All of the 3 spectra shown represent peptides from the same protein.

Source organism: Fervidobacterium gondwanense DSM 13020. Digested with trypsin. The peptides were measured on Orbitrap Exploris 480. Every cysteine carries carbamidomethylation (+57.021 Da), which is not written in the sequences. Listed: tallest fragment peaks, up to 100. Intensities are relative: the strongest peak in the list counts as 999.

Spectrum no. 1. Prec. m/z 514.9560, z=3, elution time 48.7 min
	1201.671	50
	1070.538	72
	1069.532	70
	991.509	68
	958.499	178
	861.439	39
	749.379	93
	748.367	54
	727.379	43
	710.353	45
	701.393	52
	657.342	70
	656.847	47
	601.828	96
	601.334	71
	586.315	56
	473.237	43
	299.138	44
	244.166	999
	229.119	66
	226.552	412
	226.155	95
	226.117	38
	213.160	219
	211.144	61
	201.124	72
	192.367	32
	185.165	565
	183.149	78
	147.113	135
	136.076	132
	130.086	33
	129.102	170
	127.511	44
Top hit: IVEPLNKYINDPK, 99%
Fragment matches:
m/z 129.102: y1-H2O+
m/z 130.086: y1-NH3+
m/z 136.076: immonium Y
m/z 147.113: y1+
m/z 183.149: internal-PL-CO
m/z 185.165: a2+
m/z 201.124: internal-VE-CO
m/z 211.144: internal-PL
m/z 213.160: b2+
m/z 226.155: y2-H2O+
m/z 229.119: internal-VE
m/z 244.166: y2+
m/z 473.237: y4+
m/z 586.315: y5+
m/z 601.334: y10++
m/z 656.847: y11-H2O++
m/z 657.342: y11-NH3++
m/z 749.379: y6+
m/z 991.509: y8+
m/z 1201.671: y10+

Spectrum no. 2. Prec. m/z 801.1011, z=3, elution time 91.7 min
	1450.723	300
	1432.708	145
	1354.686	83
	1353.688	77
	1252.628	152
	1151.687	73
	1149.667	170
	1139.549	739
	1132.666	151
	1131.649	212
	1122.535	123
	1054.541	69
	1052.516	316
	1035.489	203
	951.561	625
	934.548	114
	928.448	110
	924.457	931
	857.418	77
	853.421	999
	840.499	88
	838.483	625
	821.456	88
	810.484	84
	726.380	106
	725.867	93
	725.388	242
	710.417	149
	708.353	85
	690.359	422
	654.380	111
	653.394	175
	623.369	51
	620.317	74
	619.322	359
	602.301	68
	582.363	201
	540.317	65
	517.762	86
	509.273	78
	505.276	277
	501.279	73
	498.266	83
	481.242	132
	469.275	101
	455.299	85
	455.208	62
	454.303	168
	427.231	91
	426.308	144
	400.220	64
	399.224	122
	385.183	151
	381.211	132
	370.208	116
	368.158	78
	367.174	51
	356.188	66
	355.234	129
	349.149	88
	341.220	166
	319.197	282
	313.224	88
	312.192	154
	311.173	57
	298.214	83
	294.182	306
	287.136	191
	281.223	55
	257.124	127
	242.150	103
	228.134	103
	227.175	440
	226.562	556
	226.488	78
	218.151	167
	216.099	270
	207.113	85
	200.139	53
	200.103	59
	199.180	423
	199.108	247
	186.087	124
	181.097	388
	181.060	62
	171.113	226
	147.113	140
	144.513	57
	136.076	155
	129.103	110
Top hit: LLAGVQAGQLPTISQAYANWTAK, 99%
Fragment matches:
m/z 129.103: y1-H2O+
m/z 136.076: immonium Y
m/z 147.113: y1+
m/z 171.113: internal-PT-CO
m/z 181.097: internal-PT-H2O
m/z 186.087: internal-GQ
m/z 199.108: internal-PT
m/z 199.180: a2+
m/z 200.103: internal-QA
m/z 200.139: y2-H2O+
m/z 216.099: internal-SQ
m/z 218.151: y2+
m/z 227.175: b2+
m/z 228.134: internal-VQ
m/z 242.150: internal-QL
m/z 257.124: internal-QAG
m/z 287.136: internal-SQA
m/z 294.182: internal-LPT-H2O
m/z 298.214: b3+
m/z 312.192: internal-LPT
m/z 319.197: y3+
m/z 341.220: internal-LAGV
m/z 349.149: internal-YAN
m/z 355.234: b4+
m/z 370.208: internal-AGQL
m/z 385.183: internal-QAGQ
m/z 399.224: internal-PTIS
m/z 400.220: internal-ISQA
m/z 426.308: a5+
m/z 454.303: b5+
m/z 505.276: y4+
m/z 517.762: y9-H2O++
m/z 582.363: b6+
m/z 602.301: y5-NH3+
m/z 619.322: y5+
m/z 653.394: b7+
m/z 690.359: y6+
m/z 710.417: b8+
m/z 725.867: y13++
m/z 810.484: a9+
m/z 821.456: b9-NH3+
m/z 838.483: b9+
m/z 853.421: y7+
m/z 924.457: y8+
m/z 934.548: b10-NH3+
m/z 951.561: b10+
m/z 1035.489: y9-NH3+
m/z 1052.516: y9+
m/z 1122.535: y10-NH3+
m/z 1131.649: b12-H2O+
m/z 1139.549: y10+
m/z 1149.667: b12+
m/z 1252.628: y11+
m/z 1353.688: y12+
m/z 1354.686: y12+ isotope
m/z 1432.708: y13-H2O+
m/z 1450.723: y13+

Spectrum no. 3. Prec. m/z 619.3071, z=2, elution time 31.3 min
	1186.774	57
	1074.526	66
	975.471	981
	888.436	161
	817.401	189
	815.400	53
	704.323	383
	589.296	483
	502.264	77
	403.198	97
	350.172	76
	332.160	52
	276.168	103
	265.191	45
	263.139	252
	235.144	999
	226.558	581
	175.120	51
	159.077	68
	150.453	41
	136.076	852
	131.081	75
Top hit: YVSAIDSPETR, 99%
Fragment matches:
m/z 131.081: internal-SA-CO
m/z 136.076: immonium Y
m/z 159.077: internal-SA
m/z 175.120: y1+
m/z 235.144: a2+
m/z 263.139: b2+
m/z 276.168: y2+
m/z 332.160: b3-H2O+
m/z 350.172: b3+
m/z 403.198: b4-H2O+
m/z 502.264: y4+
m/z 589.296: y5+
m/z 704.323: y6+
m/z 815.400: b8-H2O+
m/z 817.401: y7+
m/z 888.436: y8+
m/z 975.471: y9+
m/z 1074.526: y10+

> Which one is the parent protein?
Carbohydrate ABC transporter substrate-binding protein, CUT1 family (SAMN02745226_01350, A0A1M7SYG6).

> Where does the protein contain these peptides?
LLAGVQAGQLPTISQAYANWTAK (67-89), IVEPLNKYINDPK (95-107), YVSAIDSPETR (216-226).

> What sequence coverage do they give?
Coverage by residue: 47 of 419 (11%).